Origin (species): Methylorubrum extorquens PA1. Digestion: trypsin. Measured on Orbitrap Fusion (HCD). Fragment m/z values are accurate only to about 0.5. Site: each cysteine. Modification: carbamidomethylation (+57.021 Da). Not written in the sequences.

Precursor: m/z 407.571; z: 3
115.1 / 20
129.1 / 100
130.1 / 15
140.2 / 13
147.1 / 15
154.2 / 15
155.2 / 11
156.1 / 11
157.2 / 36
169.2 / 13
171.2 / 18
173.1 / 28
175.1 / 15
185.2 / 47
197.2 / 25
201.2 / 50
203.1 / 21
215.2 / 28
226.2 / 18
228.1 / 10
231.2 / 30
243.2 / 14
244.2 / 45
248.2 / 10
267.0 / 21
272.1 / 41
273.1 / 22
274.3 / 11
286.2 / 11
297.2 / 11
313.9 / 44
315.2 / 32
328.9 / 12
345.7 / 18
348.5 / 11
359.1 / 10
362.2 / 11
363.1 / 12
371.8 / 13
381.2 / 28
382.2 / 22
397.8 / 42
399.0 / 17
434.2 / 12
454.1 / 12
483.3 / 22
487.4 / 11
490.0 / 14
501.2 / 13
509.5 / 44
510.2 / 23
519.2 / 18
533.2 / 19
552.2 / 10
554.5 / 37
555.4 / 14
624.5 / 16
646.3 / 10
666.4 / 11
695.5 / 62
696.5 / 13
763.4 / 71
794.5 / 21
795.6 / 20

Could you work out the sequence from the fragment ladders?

The 3+ precursor at m/z 407.571 corresponds to a neutral mass of 1219.691 Da.

y series read C-terminus first; origin at water plus a proton (19.018):
y1 147.1: +128.1 = K/Q
y2 244.2: +97.1 = P
y3 381.2: +137.0 = H
y4 509.5: +128.3 = K/Q
y5 624.5: +115.0 = D
y6 695.5: +71.0 = A
y7 794.5: +99.0 = V
Subtract the last y ion from the whole peptide (MH+): 426.2 = an open gap

The steps fix [gap 426.2]VAD(K/Q)HP(K/Q), where a mass stands for residues that they leave open.

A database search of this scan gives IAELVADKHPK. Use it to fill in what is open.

426.2 = IAEL (calculated 426.248)
Its calculated mass is 1219.692 Da, and the precursor gives 1219.691.

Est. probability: 0.99
Ions assigned: 129.1 y1-H2O+ | 695.5 y6+ | 185.2 b2+ | 244.2 y2+ | 509.5 y4+ | 397.8 y7++ | 554.5 y10++ | 157.2 a2+ | 381.2 y3+ | 794.5 y7+ | 226.2 y2-H2O+ | 624.5 y5+ | 147.1 y1+ | 696.5 y6+ isotope | 286.2 a3+ | 348.5 y6++